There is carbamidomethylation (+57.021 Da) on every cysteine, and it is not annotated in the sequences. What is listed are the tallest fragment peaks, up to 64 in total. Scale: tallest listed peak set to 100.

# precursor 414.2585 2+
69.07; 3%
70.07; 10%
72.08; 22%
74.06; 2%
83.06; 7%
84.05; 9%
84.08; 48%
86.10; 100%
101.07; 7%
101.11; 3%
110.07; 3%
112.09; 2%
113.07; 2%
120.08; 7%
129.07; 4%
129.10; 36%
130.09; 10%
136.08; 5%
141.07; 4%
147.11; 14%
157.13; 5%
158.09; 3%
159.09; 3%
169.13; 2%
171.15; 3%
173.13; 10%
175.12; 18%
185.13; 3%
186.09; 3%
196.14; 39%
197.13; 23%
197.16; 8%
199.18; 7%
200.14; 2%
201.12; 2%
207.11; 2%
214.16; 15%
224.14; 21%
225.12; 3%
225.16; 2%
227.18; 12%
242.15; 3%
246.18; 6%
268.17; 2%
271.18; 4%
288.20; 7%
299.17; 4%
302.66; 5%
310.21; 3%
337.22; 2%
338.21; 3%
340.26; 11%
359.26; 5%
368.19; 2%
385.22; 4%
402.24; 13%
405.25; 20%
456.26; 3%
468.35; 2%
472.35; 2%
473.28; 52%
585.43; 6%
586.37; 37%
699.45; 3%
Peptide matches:
- QLIANLR | firm
Elemental formula: C36H66N12O10 | Error: -0.0 ppm | Matched intensity: 53% | Protein match: RhoGAP domain containing protein (A0A068Y5H5) | Residues the ladder does not order: none
Peaks accounted for: Imm-Q-NH3 (84.05), Imm-L/I (86.10), a1+ (101.07), Imm-R-NH3 (112.09), int IA-CO (157.13), y1-NH3+ (158.09), y1+ (175.12), int IA (185.13), int AN (186.09), int LI-CO (199.18), a2+ (214.16), b2-H2O+ (224.14), b2-NH3+ (225.12), int LI (227.18), b2+ (242.15), y2-NH3+ (271.18), y2+ (288.20), int IAN (299.17), b3-H2O+ (337.22), b3-NH3+ (338.21), y3-NH3+ (385.22), y3+ (402.24), precursor-H2O++ (405.25), y4-NH3+ (456.26), y4+ (473.28), y5+ (586.37), y6+ (699.45)
Likely co-fragmented peptide: KIIILVK (2+), giving y1+ (147.11), y2+ (246.18), y3+ (359.26), b4+ (468.35), y4+ (472.35), y5+ (585.43)

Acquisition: Taxonomy: Echinococcus multilocularis. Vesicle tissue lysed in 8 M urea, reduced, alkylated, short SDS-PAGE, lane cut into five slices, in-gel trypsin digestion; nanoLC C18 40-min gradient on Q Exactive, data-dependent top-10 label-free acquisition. Sample conditions: material: metacestode vesicle tissue; method: nanoLC C18, Q Exactive, data-dependent label-free. Protease used: trypsin. The fragmentation method was HCD.